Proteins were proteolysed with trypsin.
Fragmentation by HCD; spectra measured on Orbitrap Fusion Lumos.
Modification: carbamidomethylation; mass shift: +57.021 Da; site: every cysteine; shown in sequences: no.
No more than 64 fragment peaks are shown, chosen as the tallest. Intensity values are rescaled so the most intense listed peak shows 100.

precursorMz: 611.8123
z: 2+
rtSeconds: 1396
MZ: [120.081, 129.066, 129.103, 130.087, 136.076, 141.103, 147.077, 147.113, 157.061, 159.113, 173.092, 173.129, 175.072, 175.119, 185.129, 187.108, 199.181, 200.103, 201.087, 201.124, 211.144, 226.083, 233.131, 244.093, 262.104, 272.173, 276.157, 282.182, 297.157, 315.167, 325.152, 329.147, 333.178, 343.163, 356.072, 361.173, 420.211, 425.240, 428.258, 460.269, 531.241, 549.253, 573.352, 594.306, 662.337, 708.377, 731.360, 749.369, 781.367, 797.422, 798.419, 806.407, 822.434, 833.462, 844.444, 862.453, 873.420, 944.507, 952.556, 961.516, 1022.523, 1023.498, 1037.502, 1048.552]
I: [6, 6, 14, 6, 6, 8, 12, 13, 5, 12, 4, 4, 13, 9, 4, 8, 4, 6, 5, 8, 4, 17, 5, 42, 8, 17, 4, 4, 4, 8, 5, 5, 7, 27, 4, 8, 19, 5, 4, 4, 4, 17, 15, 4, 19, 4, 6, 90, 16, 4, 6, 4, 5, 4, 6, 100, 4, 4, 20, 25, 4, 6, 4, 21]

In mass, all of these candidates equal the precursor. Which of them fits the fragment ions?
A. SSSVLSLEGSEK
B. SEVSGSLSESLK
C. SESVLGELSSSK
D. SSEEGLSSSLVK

Select A (SSSVLSLEGSEK). Matched b and y ion counts: 12 for A, 1 for B, 1 for C and 3 for D.

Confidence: 0.98
Ions assigned:
m/z 862.453: y8
m/z 749.369: y7
m/z 244.093: b3-H2O
m/z 343.163: b4-H2O
m/z 961.516: y9
m/z 1048.552: y10
m/z 662.337: y6
m/z 420.211: y4
m/z 549.253: y5
m/z 129.103: y1-H2O
m/z 175.072: b2
m/z 147.113: y1
m/z 159.113: internal SV-CO
m/z 147.077: a2
m/z 361.173: b4
m/z 187.108: internal SV
m/z 262.104: b3
m/z 201.124: internal LS
m/z 333.178: a4
m/z 731.360: y7-H2O
m/z 130.087: y1-NH3
m/z 844.444: y8-H2O
m/z 157.061: b2-H2O
m/z 173.129: internal LS-CO
m/z 276.157: y2
m/z 531.241: y5-H2O